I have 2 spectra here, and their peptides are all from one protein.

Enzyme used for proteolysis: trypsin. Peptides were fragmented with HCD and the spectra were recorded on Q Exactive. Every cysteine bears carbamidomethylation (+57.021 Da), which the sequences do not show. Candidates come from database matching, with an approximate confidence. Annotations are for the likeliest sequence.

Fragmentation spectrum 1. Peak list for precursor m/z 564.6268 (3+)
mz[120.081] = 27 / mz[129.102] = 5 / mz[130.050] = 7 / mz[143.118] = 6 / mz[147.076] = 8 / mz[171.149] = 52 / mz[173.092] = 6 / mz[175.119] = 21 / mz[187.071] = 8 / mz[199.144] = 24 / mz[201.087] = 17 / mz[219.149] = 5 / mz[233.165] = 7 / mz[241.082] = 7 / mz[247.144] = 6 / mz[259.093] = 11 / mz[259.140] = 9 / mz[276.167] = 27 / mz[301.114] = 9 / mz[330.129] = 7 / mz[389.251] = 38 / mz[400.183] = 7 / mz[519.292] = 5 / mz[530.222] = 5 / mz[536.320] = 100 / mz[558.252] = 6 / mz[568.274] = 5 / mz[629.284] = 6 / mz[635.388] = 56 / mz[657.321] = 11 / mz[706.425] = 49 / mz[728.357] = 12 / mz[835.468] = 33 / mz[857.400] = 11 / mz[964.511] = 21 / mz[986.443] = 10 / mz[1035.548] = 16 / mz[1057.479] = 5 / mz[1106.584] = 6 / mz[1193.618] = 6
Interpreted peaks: 175.119 (y1 +R) | 276.167 (y2 +T) | 389.251 (y3 +L) | 536.320 (y4 +F) | 635.388 (y5 +V) | 706.425 (y6 +A) | 835.468 (y7 +E) | 964.511 (y8 +E) | 1035.548 (y9 +A) | 1106.584 (y10 +A) | 1193.618 (y11 +S) | 199.144 (b2 +VV) | 657.321 (b8) | 728.357 (b9 +A) | 857.400 (b10 +E) | 986.443 (b11 +E) | 1057.479 (b12 +A) | 259.140 (y2-NH3) | 519.292 (y4-NH3) | 568.274 (b7-H2O) | 171.149 (a2) | 173.092 (int AE-CO) | 187.071 (int GE) | 201.087 (int AE) | 219.149 (int VF-CO) | 241.082 (int EE-H2O) | 247.144 (int VF) | 259.093 (int EE) | 301.114 (int GGGE) | 330.129 (int AEE) | 120.081 (immonium F)
Suggested sequence: VVGGGESAAEEAVFLTR - confident, 99%

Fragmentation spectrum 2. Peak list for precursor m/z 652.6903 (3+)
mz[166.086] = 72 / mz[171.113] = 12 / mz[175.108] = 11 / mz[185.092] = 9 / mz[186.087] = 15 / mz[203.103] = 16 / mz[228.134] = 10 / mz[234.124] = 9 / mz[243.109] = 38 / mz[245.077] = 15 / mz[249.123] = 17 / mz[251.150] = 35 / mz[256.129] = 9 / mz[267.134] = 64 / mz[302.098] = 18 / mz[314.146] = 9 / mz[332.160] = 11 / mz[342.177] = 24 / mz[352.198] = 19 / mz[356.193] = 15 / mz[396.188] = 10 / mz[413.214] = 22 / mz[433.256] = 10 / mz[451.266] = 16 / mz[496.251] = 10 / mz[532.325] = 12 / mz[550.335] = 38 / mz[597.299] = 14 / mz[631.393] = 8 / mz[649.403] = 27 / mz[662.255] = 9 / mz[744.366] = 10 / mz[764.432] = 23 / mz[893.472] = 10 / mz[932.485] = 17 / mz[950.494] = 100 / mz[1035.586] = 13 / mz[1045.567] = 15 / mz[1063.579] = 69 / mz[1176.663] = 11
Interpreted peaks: 166.086 (y1 +F) | 267.134 (y2 +T) | 251.150 (b2 +LH) | 352.198 (b3 +T) | 451.266 (b4 +V) | 550.335 (b5 +V) | 649.403 (b6 +V) | 764.432 (b7 +D) | 893.472 (b8 +E) | 950.494 (b9 +G) | 1063.579 (b10 +L) | 1176.663 (b11 +I) | 249.123 (y2-H2O) | 433.256 (b4-H2O) | 532.325 (b5-H2O) | 631.393 (b6-H2O) | 932.485 (b9-H2O) | 1045.567 (b10-H2O) | 1035.586 (a10) | 171.113 (int GL) | 175.108 (int TT-CO) | 185.092 (int TT-H2O) | 186.087 (int GQ) | 203.103 (int TT) | 228.134 (int QV) | 243.109 (int GGQ) | 245.077 (int DE) | 302.098 (int DEG) | 342.177 (int GGQV) | 356.193 (int IGGQ)
Suggested sequence: LHTVVVDEGLIGGQVATTF - confident, 99%

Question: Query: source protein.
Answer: Thioredoxin reductase (Cthe_1946, A3DGT5, Acetivibrio thermocellus).

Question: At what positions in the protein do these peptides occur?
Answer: LHTVVVDEGLIGGQVATTF (146-164), VVGGGESAAEEAVFLTR (268-284).

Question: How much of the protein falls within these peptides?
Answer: The peptides cover 36 of the 427 residues, i.e. 8%.